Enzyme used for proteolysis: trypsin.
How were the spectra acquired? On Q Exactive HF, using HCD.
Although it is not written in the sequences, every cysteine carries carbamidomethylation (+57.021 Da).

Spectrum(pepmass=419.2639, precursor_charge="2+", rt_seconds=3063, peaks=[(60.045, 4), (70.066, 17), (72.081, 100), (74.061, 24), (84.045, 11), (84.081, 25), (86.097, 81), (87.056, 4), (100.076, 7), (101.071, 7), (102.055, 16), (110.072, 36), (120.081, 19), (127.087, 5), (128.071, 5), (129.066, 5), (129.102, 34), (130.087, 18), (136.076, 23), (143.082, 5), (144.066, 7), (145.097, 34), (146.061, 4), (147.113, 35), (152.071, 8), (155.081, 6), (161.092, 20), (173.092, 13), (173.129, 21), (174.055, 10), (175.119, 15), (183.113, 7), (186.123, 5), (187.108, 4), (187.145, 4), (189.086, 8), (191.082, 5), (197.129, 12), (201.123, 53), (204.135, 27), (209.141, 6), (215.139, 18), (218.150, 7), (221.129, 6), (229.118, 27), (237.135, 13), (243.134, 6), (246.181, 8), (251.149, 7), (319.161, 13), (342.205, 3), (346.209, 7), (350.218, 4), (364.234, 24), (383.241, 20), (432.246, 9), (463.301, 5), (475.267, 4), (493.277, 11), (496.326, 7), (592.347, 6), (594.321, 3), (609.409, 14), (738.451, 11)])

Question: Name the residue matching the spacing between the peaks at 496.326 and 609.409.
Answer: The gap amounts to 113.083; the matching residue is leucine or isoleucine (L/I) at residue mass 113.084.

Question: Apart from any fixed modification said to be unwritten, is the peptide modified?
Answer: None.

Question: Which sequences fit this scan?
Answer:
1. VELIHVK (confident)

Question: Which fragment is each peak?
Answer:
  147.113 y1
  246.181 y2
  383.241 y3
  496.326 y4
  609.409 y5
  738.451 y6
  229.118 b2
  342.205 b3
  592.347 b5
  346.209 b6^2
  129.102 y1-H2O
  130.087 y1-NH3
  201.123 a2
  209.141 HV-CO internal
  215.139 EL-CO internal
  237.135 HV internal
  243.134 EL internal
  251.149 IH internal
  350.218 IHV internal
  364.234 LIH internal
  463.301 LIHV internal
  493.277 ELIH internal
  72.081 imm. V
  84.045 imm. E-H2O
  84.081 imm. K-NH3
  86.097 imm. L/I
  102.055 imm. E
  110.072 imm. H

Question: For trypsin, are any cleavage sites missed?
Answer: No missed cleavages.

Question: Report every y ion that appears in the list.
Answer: y1, y2, y3, y4, y5 and y6.

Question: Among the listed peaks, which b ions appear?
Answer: b2, b3, b5 and b6.